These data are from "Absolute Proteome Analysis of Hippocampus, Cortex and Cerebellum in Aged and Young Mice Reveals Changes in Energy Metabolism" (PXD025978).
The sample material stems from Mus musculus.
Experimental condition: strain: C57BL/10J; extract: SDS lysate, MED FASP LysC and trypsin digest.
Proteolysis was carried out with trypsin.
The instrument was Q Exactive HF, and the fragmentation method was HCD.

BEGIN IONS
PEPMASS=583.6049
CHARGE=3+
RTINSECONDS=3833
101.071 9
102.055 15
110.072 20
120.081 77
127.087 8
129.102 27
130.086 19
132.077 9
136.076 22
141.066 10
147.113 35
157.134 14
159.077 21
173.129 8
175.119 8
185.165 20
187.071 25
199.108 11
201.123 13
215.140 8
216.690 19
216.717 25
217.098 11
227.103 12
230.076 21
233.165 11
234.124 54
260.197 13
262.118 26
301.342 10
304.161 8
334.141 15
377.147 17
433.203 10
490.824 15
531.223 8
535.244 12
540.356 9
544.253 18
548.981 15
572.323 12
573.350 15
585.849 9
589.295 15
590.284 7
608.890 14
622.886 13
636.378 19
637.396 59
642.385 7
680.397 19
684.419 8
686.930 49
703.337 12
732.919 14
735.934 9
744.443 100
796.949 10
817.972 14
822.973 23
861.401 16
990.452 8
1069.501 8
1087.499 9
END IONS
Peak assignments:
175.119: y1 +R
304.161: y2 +E
433.203: y3 +E
589.295: y5 +GV
703.337: y6 +N
861.401: y8 +GT
990.452: y9 +E
1087.499: y10 +P
544.253: y10 2+
230.076: b2 +DN
377.147: b3 +F
1069.501: y10-H2O
535.244: y10-H2O 2+
531.223: b5-H2O
102.055: immonium E
120.081: immonium F
Match: DNFTAIPEGTNGVEER
Reliability: near certain
Modifications: none
Error: -4.8 ppm
Explained intensity: 22%
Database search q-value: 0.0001
Protein match: Dihydropyrimidinase-related protein 3 (Dpysl3, Q62188)
Location: 346-361
Species: Mus musculus
Precursor neutral mass: 1747.793 Da